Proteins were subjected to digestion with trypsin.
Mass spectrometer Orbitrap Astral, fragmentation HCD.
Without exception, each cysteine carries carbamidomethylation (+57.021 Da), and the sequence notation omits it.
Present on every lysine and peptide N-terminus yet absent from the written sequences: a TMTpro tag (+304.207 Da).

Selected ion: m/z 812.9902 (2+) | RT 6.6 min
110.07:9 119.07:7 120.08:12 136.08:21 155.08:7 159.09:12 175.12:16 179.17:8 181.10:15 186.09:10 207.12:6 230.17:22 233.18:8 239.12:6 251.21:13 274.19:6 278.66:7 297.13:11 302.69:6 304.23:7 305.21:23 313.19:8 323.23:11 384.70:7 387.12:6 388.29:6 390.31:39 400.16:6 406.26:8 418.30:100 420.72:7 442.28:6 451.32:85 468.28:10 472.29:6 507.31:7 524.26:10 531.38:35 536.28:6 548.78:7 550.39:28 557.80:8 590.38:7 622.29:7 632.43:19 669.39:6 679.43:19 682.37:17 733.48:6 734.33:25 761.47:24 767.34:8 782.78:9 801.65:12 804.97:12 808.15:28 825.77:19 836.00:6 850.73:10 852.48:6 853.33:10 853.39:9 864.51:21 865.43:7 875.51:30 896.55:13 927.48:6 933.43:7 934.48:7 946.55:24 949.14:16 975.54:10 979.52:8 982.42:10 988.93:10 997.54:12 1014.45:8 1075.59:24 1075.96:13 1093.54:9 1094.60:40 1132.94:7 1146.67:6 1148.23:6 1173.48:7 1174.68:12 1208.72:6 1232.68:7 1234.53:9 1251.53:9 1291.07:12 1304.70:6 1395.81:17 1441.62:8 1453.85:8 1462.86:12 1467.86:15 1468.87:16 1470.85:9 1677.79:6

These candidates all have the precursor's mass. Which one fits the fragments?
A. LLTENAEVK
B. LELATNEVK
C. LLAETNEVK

A; LLTENAEVK. How many b and y ions does each candidate match? 12 for A, 7 for B and 9 for C.

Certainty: 99%
Labelled peaks:
* 305.21 = tag ion
* 390.31 = a(1)
* 418.30 = b(1)
* 451.32 = y(1)
* 531.38 = b(2)
* 550.39 = y(2)
* 632.43 = b(3)
* 679.43 = y(3)
* 733.48 = a(4)
* 761.47 = b(4)
* 864.51 = y(5)
* 875.51 = b(5)
* 946.55 = b(6)
* 975.54 = y(6)-H2O
* 1075.59 = b(7)
* 1094.60 = y(7)